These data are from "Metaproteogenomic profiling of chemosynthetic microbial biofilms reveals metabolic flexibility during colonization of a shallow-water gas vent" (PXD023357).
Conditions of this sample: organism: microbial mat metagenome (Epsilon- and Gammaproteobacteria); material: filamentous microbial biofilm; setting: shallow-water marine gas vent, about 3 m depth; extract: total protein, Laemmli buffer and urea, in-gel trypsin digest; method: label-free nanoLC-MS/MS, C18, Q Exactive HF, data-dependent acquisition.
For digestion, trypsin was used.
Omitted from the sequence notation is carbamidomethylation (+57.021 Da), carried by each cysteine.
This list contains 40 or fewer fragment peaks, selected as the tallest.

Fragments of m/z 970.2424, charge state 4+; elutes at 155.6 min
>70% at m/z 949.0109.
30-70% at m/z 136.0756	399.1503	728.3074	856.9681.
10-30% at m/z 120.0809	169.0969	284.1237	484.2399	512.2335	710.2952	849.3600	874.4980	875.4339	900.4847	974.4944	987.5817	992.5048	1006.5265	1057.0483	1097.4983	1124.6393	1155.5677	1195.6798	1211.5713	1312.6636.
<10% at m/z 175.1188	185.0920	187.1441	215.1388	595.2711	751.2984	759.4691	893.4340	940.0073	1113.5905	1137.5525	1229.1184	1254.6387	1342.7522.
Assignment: TGSITSFQAVYVPADDLTDPSPATTFAHLDATLVLSR (0.90)
Mods: none; Chemical formula: C173H269N43O58; Precursor error: -0.4 ppm; Share of listed intensity explained: 78%; Bonds covered: 17 of 36; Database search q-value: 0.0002; Residues the ladder does not order: T1-A9, P13-D16, P22-T25, A31-S36
Marked peaks: 949.0109 -> y18²⁺, 399.1503 -> PADD internal, 856.9681 -> y16²⁺, 136.0756 -> imm Y, 1057.0483 -> y20²⁺, 1312.6636 -> y25²⁺, 1006.5265 -> y19²⁺, 992.5048 -> b10, 284.1237 -> PAD internal, 1124.6393 -> y10, 512.2335 -> PADDL internal, 874.4980 -> y8, 1155.5677 -> b11, 987.5817 -> y9, 974.4944 -> b10-H2O, 900.4847 -> y17²⁺, 120.0809 -> imm F, 1195.6798 -> y11, 169.0969 -> PA internal, 893.4340 -> b9, 1254.6387 -> b12, 759.4691 -> y7, 187.1441 -> IT-CO internal, 215.1388 -> IT internal, 175.1188 -> y1, 1137.5525 -> b11-H2O, 1342.7522 -> y12, 185.0920 -> PS internal, 940.0073 -> y18-H2O²⁺, 1113.5905 -> y21²⁺